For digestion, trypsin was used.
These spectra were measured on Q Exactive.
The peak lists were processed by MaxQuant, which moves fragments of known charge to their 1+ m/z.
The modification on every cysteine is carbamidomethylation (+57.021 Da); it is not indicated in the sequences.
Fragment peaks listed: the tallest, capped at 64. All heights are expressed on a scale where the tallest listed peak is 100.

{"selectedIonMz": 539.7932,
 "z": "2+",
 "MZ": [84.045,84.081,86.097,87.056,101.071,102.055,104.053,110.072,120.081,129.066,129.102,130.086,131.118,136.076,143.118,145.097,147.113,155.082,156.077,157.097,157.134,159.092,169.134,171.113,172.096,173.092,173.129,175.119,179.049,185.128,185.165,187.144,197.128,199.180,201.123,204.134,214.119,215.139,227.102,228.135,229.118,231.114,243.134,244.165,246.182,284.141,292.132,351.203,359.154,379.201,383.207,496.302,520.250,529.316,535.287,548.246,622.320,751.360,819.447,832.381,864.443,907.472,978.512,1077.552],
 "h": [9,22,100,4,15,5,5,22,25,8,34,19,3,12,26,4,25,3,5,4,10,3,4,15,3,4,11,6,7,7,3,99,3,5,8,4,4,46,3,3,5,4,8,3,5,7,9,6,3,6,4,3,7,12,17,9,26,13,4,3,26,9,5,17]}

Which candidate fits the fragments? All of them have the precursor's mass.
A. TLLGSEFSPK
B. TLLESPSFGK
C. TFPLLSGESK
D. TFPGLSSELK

TLLESPSFGK, listed as B. Matched ions (b and y): 5 for A, 8 for B, 1 for C and 1 for D.

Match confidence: 0.99
Annotated peaks: 84.05 (imm(E-H2O)), 84.08 (imm(K-NH3)), 86.10 (imm(L/I)), 102.06 (imm(E)), 120.08 (imm(F)), 129.10 (y(1)-H2O), 130.09 (y(1)-NH3), 147.11 (y(1)), 187.14 (a(2)), 197.13 (b(2)-H2O), 204.13 (y(2)), 215.14 (b(2)), 243.13 (internal LE), 351.20 (y(3)), 535.29 (y(5)), 622.32 (y(6)), 751.36 (y(7)), 864.44 (y(8))